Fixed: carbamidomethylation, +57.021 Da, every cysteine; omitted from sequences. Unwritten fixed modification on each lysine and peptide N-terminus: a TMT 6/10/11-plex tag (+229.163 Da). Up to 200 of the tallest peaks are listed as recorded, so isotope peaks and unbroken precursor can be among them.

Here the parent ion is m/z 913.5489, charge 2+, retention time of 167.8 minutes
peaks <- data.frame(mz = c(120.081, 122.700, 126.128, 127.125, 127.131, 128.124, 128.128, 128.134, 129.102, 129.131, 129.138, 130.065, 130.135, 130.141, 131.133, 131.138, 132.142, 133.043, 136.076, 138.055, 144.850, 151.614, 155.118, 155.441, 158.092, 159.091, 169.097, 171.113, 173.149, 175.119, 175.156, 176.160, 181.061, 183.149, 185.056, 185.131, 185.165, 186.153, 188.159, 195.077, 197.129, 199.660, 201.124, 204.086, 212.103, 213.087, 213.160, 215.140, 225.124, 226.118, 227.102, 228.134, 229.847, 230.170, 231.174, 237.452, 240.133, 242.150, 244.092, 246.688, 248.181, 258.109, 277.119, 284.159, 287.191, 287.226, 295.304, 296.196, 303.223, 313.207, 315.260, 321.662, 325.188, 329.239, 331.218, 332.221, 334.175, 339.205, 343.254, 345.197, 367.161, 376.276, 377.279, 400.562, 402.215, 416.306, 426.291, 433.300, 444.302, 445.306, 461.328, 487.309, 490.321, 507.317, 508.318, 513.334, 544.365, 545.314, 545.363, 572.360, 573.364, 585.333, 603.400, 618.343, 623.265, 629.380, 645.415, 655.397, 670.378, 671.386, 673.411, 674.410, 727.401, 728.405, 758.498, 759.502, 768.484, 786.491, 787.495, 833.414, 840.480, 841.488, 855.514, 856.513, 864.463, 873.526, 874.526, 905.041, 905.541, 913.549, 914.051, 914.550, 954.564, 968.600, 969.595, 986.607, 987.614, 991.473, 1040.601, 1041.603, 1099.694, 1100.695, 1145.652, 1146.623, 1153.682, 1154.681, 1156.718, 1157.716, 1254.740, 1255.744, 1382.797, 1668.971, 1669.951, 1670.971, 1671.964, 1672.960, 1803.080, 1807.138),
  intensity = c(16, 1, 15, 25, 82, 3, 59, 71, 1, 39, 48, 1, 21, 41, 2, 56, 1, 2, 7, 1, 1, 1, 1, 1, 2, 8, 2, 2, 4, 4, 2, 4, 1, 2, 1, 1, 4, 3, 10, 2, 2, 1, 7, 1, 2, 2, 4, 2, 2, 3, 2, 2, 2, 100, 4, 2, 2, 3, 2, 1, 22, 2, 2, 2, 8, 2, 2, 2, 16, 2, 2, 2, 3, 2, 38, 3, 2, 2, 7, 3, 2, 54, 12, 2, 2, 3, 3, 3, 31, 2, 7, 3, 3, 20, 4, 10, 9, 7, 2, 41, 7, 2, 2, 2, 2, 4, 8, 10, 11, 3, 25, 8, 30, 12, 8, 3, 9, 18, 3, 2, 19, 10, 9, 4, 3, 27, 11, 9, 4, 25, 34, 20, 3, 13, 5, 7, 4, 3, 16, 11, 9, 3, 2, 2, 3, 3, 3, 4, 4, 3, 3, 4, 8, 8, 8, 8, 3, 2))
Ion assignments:
376.28,y1 +K
507.32,y2 +M
670.38,y3 +Y
727.40,y4 +G
840.48,y5 +L
1040.60,y7 +SL
1153.68,y8 +I
1254.74,y9 +T
1382.80,y10 +Q
331.22,b1 +T
444.30,b2 +L
572.36,b3 +Q
673.41,b4 +T
786.49,b5 +I
873.53,b6 +S
986.61,b7 +L
1099.69,b8 +L
1156.72,b9 +G
426.29,b2-H2O
655.40,b4-H2O
768.48,b5-H2O
855.51,b6-H2O
968.60,b7-H2O
303.22,a1
416.31,a2
544.37,a3
645.42,a4
758.50,a5
905.04,precursor-NH3²⁺
913.55,precursor²⁺
171.11,internal LG
197.13,internal TI-H2O
201.12,internal IS
215.14,internal TI
242.15,internal LQ
334.18,internal LGY
136.08,imm Y
230.17,intact tag
126.13,tag reporter
127.13,tag reporter
127.13,tag reporter
128.12,tag reporter
128.13,tag reporter
128.13,tag reporter
129.13,tag reporter
129.14,tag reporter
130.14,tag reporter
130.14,tag reporter
131.13,tag reporter
131.14,tag reporter
132.14,tag reporter iso1
231.17,intact tag iso1
332.22,b1 iso1
377.28,y1 iso1
445.31,b2 iso1
508.32,y2 iso1
545.36,a3 iso1
573.36,b3 iso1
671.39,y3 iso1
674.41,b4 iso1
728.41,y4 iso1
759.50,a5 iso1
787.50,b5 iso1
841.49,y5 iso1
856.51,b6-H2O iso1
874.53,b6 iso1
905.54,precursor-NH3²⁺ iso1
914.05,precursor²⁺ iso1
914.55,precursor²⁺ iso2
969.60,b7-H2O iso1
987.61,b7 iso1
1041.60,y7 iso1
1100.70,b8 iso1
1154.68,y8 iso1
1157.72,b9 iso1
1255.74,y9 iso1
Assignment: TLQTISLLGYMK (0.99)
Modified residues: only the fixed ones
Chemical formula: C78[13C]8H146N16[15N]2O22S
Calculated monoisotopic mass: 1825.0789 Da
Error: +2.4 ppm
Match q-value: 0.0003
Species: Homo sapiens
Measured neutral mass: 1825.083 Da

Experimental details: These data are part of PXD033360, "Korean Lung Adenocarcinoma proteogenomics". The sample was sourced from Homo sapiens. Recorded for this sample: material: lung tissue; clinical group: never-smoker lung adenocarcinoma without EGFR or ALK alteration; extract: tryptic peptides, high-pH reversed-phase fraction, global proteome; fraction: 6. Proteins were subjected to digestion with trypsin. Acquisition details: instrument Q Exactive, fragmentation HCD.